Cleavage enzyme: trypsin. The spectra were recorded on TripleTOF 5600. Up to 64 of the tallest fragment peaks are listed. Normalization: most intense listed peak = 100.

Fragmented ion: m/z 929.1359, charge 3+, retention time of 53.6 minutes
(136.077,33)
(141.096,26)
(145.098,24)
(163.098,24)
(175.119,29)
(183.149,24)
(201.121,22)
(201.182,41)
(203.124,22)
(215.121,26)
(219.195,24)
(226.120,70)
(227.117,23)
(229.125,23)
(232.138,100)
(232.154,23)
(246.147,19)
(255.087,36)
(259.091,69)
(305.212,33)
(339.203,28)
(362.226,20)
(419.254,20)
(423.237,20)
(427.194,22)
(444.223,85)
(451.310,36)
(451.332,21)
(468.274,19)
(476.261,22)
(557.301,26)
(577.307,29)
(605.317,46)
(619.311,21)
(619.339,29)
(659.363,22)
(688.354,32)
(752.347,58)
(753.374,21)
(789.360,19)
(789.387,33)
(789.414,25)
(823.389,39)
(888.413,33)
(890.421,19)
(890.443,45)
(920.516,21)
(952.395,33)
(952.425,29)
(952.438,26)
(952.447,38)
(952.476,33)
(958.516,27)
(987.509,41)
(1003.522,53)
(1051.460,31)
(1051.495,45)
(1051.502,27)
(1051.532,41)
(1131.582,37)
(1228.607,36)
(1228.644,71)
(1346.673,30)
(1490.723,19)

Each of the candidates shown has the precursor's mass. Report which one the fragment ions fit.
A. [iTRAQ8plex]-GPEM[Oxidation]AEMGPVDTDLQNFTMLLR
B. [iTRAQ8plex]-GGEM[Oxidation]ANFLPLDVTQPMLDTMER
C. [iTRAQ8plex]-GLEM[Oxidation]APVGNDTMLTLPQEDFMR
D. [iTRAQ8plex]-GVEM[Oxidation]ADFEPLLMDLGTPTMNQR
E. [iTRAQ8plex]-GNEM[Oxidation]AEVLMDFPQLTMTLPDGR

Result: E, [iTRAQ8plex]-GNEM[Oxidation]AEVLMDFPQLTMTLPDGR. Matched b and y ions stand at 1 for A, 3 for B, 2 for C, 1 for D and 16 for E.

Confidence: firm
Matched peaks: 175.12 -> y1, 232.14 -> y2, 305.21 -> cleaved tag, 339.20 -> internal PQL, 427.19 -> y4-NH3, 444.22 -> y4, 557.30 -> y5, 605.32 -> b3, 688.35 -> y12++, 752.35 -> b4, 789.39 -> y7, 823.39 -> b5, 890.44 -> y8, 952.44 -> b6, 987.51 -> b7-CH4SO, 1003.52 -> y9, 1051.50 -> b7, 1131.58 -> y10, 1228.64 -> y11, 1490.72 -> y13